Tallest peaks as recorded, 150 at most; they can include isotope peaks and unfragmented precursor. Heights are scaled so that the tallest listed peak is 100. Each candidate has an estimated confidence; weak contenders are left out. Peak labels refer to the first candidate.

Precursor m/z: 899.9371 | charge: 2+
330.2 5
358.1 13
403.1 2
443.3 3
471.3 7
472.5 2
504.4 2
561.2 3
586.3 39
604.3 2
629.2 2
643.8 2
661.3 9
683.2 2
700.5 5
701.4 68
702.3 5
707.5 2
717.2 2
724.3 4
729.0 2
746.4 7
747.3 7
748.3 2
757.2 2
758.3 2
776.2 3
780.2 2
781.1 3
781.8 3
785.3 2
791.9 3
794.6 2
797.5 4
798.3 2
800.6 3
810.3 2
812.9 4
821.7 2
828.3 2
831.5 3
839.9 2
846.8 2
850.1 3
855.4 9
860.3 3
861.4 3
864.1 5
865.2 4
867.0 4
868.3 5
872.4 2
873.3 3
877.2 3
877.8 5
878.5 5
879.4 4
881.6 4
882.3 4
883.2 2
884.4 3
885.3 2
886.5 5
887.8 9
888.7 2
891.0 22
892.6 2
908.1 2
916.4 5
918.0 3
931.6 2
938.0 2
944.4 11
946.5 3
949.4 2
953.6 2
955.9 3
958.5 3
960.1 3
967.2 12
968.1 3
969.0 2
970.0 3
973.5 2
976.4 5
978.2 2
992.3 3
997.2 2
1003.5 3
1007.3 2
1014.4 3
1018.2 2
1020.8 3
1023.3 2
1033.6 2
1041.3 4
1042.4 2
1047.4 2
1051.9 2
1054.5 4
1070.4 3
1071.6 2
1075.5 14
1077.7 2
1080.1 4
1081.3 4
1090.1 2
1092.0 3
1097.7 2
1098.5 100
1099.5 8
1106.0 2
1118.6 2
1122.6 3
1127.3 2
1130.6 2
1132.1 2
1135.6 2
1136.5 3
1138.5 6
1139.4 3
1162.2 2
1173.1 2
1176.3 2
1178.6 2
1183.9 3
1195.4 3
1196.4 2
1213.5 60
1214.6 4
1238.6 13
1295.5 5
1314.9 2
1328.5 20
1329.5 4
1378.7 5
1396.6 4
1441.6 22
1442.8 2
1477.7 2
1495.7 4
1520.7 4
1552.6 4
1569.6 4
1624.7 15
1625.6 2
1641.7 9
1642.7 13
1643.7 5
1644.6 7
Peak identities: 561.2 y(5)+, 724.3 y(6)+ +Y, 855.4 y(7)+ +M, 1098.5 y(9)+ +GW, 1213.5 y(10)+ +D, 1328.5 y(11)+ +D, 1441.6 y(12)+ +I, 358.1 b(1)+ +[TMT6plex]-Q, 471.3 b(2)+ +I, 586.3 b(3)+ +D, 701.4 b(4)+ +D, 758.3 b(5)+ +G, 944.4 b(6)+ +W, 1075.5 b(7)+ +M, 1238.6 b(8)+ +Y, 1295.5 b(9)+ +G, 1396.6 b(10)+ +T, 1495.7 b(11)+ +V, 1624.7 b(12)+ +E, 1378.7 b(10)-H2O+, 330.2 a(1)+, 443.3 a(2)+, 891.0 precursor-H2O++, 702.3 b(4)+ iso1, 1099.5 y(9)+ iso1, 1214.6 y(10)+ iso1, 1329.5 y(11)+ iso1, 1625.6 b(12)+ iso1
Shortlist:
* [TMT6plex]-QIDDGWMYGTVER (prob. 99%)
Modifications: a TMT 6/10/11-plex tag on the N-terminus
Theoretical neutral mass: 1797.8559 Da
Precursor error: +2.1 ppm
Share of listed intensity explained: 55%
Backbone bonds with an ion: 12 of 12
Species: Homo sapiens
Cleavage: one end was not made by the enzyme

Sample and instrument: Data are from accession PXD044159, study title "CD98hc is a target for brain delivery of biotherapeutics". Taxonomy: Homo sapiens. The enzyme used for digestion was trypsin. Acquisition details: instrument Orbitrap Fusion, fragmentation CID. Expect fragment mass errors of up to 0.5 m/z.